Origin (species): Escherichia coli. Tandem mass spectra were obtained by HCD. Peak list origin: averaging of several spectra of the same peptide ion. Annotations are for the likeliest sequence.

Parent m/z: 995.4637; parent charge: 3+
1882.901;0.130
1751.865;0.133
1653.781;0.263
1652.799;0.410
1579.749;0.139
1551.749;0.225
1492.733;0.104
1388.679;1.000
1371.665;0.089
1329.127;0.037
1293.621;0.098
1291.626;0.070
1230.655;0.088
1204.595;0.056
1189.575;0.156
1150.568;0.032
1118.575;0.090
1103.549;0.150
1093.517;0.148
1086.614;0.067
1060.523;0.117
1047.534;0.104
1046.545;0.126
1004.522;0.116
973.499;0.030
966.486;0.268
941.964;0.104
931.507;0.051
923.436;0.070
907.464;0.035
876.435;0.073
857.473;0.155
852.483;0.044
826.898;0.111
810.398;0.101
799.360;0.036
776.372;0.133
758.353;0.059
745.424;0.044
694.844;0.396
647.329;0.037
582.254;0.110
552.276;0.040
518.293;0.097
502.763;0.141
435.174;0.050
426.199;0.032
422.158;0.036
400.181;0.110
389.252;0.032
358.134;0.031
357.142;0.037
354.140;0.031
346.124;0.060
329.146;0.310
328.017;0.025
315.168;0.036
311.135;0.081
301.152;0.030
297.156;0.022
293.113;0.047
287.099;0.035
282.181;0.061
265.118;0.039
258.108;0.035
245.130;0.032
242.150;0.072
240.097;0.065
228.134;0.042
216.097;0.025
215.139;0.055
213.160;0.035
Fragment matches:
mz,ion
389.252,y3
518.293,y4
647.329,y5
810.398,y6
966.486,y8
1103.549,y9
552.276,y9^2
1204.595,y10
1291.626,y11
1388.679,y12
694.844,y12^2
1551.749,y13
776.372,y13^2
1652.799,y14
826.898,y14^2
1751.865,y15
876.435,y15^2
1882.901,y16
941.964,y16^2
1093.517,y19^2
329.146,b3
400.181,b4
799.360,b8
315.168,y5-18^2
1371.665,y12-17
311.135,b3-18
301.152,a3
215.139,TI internal
228.134,NL internal
240.097,EQ-18 internal
245.130,IM internal
258.108,EQ internal
265.118,TY internal
287.099,GDN internal
293.113,YE internal
358.134,AGDN internal
422.158,YEE internal
435.174,SCIM internal
1653.781,y14 iso1
Shortlist:
1. AEQAGDNLSCIMVTYPSTHGVYEETIR (prob. 99%)
PTMs: none
Molecular formula: C127H198N34O45S2
Calculated mass: 2983.3692 Da
Bond coverage: 16 of 26
Taxon: Escherichia coli
Stretches of unproven order: A1-Q3, G5-L8, S9-I11, G20-V21, T25-R27